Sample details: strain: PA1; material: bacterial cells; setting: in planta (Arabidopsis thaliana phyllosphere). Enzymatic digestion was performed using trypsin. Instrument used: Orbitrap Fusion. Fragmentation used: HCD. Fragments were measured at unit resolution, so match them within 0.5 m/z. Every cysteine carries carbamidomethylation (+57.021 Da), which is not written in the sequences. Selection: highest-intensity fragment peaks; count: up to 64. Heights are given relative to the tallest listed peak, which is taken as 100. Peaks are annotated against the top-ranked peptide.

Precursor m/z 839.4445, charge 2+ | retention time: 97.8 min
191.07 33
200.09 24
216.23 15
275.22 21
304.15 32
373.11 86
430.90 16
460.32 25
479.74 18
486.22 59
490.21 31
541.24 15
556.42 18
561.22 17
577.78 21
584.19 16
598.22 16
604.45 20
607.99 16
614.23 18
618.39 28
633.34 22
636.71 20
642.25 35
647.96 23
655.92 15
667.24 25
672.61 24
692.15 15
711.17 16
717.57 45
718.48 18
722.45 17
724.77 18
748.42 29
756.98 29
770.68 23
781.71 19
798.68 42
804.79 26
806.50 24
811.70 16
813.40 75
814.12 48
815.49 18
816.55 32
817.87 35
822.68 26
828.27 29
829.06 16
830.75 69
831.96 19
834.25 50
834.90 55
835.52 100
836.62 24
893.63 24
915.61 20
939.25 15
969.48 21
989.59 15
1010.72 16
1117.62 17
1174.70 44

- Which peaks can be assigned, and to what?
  [(275.22, "y3 +GAK"), (490.21, "y6 +SGA"), (618.39, "y7 +Q"), (717.57, "y8 +V"), (816.55, "y9 +V"), (915.61, "y10 +V"), (1117.62, "y12 +SD"), (1174.70, "y13 +G"), (191.07, "b1 +[Carbamyl]-F"), (304.15, "b2 +I"), (561.22, "b5 +SLG"), (373.11, "b3-H2O"), (486.22, "b4-H2O"), (830.75, "precursor-H2O^2+"), (718.48, "y8 isotope")]

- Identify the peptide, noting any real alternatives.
  [Carbamyl]-FISLGSDVVVQSGAGAK - 90%

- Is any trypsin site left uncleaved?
  None present.

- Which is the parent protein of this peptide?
  NAD(P) transhydrogenase subunit alpha part 1 (BK022_05945, A0A1S1P313), residues 26 to 42; number of other genes with the same peptide: 1.

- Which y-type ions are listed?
  y3, y6, y7, y8, y9, y10, y12 and y13.